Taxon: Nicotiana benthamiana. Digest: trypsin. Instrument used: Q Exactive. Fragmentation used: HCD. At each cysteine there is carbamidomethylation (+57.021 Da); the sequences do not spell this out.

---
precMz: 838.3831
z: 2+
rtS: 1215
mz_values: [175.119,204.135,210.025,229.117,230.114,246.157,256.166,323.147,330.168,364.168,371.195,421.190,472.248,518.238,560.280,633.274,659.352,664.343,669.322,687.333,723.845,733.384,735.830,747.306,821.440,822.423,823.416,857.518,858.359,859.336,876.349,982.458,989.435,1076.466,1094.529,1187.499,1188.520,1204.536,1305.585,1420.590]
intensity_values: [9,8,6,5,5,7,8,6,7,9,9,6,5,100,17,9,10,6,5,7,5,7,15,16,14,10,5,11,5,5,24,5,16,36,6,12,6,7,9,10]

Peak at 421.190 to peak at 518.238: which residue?
They sit 97.048 apart, and that matches proline (P) (residue mass 97.053).

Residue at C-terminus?
Lysine, written K.

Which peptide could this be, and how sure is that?
AALDTQSLENDPGCGK
Probability correct: 99%

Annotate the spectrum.
204.14: y2
229.12: int(LD)
230.11: int(TQ)
256.17: b3
330.17: int(LDT)
364.17: y3
371.20: b4
421.19: y4
472.25: b5
518.24: y5
633.27: y6
669.32: b7-H2O
687.33: b7
747.31: y7
859.34: y8-NH3
876.35: y8
989.44: y9
1076.47: y10
1187.50: y11-NH3
1204.54: y11
1305.59: y12
1420.59: y13

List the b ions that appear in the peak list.
b3, b4, b5 and b7.

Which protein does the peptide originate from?
Tripeptidyl-peptidase 2 (LOC104243251, A0A1U7Y430, Nicotiana sylvestris), residues 275 to 290 (not unique: other genes encoding it, 1).

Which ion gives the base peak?
The peak at m/z 518.238 is assigned to y5, which represents the last 5 residues (PGCGK), charge 1+.

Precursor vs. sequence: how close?
theoretical_mz=838.3832; error=-0.2 ppm.